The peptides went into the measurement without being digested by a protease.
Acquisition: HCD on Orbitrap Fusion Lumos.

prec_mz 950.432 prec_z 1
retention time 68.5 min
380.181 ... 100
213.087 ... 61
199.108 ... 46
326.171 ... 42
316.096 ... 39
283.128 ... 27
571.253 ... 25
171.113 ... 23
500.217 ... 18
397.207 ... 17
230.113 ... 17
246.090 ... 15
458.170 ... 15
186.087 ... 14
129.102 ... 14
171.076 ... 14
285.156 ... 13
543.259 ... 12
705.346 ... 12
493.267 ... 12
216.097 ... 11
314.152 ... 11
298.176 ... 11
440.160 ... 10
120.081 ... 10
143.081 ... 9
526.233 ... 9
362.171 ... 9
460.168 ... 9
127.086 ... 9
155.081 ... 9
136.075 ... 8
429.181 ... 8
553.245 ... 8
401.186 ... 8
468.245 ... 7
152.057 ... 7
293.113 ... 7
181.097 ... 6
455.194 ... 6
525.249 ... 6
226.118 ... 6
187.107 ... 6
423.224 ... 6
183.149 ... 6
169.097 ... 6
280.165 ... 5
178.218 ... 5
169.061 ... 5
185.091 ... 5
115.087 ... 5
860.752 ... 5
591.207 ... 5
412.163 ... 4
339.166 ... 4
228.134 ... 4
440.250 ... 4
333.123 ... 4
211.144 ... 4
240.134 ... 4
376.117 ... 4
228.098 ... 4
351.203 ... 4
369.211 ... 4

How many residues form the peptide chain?
9 amino acid residues.

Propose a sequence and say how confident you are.
AACPDLPTY
Conf.: 99%
Other possibilities: none found

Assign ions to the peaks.
- a2, 115.087
- immonium Y, 136.075
- b2, 143.081
- b3, 246.090
- y2, 283.128
- int. CPD, 316.096
- int. PDL, 326.171
- y3-H2O, 362.171
- y3, 380.181
- int. PDLP, 423.224
- int. CPDL, 429.181
- b5-H2O, 440.160
- b5, 458.170
- y4, 493.267
- a6, 543.259
- b6-H2O, 553.245
- b6, 571.253
- y6, 705.346

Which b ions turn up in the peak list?
b2, b3, b5 and b6.

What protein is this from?
Nicotinamide N-methyltransferase (NNMT, P40261), residues 168 to 176.